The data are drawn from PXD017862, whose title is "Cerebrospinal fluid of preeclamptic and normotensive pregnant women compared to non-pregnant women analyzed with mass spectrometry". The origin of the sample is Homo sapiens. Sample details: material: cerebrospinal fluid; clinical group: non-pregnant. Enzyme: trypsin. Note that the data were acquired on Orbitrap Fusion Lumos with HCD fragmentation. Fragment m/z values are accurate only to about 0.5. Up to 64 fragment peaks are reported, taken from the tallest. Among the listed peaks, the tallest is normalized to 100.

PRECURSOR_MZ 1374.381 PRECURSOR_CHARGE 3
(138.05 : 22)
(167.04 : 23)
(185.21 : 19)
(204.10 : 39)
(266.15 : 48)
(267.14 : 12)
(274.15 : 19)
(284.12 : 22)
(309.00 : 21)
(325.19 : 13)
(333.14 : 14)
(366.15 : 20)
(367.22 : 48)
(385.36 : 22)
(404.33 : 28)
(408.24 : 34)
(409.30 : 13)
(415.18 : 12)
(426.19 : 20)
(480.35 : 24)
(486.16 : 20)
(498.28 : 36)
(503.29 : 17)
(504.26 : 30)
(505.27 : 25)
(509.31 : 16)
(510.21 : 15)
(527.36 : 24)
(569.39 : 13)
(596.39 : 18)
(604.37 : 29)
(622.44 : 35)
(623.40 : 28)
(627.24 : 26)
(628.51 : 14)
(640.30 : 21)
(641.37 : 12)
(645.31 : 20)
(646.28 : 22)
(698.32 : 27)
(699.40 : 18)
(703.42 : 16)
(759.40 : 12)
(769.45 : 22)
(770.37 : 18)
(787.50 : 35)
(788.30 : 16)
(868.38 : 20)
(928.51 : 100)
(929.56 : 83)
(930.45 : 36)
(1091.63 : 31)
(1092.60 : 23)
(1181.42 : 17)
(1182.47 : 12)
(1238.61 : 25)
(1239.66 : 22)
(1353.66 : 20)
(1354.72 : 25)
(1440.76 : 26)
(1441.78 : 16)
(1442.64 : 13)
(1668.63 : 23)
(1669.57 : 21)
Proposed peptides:
1. AAPSVTLFPPSSEELQANKATLVCLISDFYPGAVTVAWK [90%]
Elemental formula: C190H294N44O56S
Peak identities: 333.14: y2+; 404.33: y3+; 408.24: b5-H2O+; 409.30: b5-H2O+ isotope; 426.19: b5+; 503.29: y4+; 509.31: b6-H2O+; 527.36: b6+; 604.37: y5+; 622.44: b7-H2O+; 640.30: b7+; 703.42: y6+; 769.45: b8-H2O+; 787.50: b8+; 928.51: y9+; 1091.63: y10+; 1092.60: y10+ isotope; 1238.61: y11+; 1239.66: y11+ isotope; 1353.66: y12+; 1354.72: y25++; 1440.76: y13+; 1441.78: y13+ isotope